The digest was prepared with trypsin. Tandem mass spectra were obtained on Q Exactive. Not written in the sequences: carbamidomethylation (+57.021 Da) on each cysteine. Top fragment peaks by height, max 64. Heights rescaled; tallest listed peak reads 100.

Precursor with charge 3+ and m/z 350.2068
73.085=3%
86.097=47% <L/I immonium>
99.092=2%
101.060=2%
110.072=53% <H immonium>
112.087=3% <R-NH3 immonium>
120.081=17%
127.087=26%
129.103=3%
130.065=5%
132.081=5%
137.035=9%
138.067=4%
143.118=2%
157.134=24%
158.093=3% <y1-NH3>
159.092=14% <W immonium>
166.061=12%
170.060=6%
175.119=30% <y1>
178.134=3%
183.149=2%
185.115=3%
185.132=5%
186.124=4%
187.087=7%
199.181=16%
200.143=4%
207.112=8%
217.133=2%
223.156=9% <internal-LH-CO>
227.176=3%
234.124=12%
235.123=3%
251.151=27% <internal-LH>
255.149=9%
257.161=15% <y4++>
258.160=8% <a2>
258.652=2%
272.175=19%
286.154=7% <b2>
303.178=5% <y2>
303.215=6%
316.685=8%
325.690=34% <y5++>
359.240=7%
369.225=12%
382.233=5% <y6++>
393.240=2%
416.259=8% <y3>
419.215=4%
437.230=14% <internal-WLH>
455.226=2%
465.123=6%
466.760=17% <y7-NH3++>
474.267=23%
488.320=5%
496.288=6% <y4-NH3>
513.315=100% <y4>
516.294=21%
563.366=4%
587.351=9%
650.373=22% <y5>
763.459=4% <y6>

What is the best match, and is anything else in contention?
VWLHPLQR (0.99)

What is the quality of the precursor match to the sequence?
The m/z should be 350.2065 in theory, so the error is +0.7 ppm.

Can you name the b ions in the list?
b2.

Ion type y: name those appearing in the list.
y1, y2, y3, y4, y5 and y6.

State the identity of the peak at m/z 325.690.
Assignment for m/z 325.690: y5++, i.e. the last 5 residues (HPLQR), charge 2+.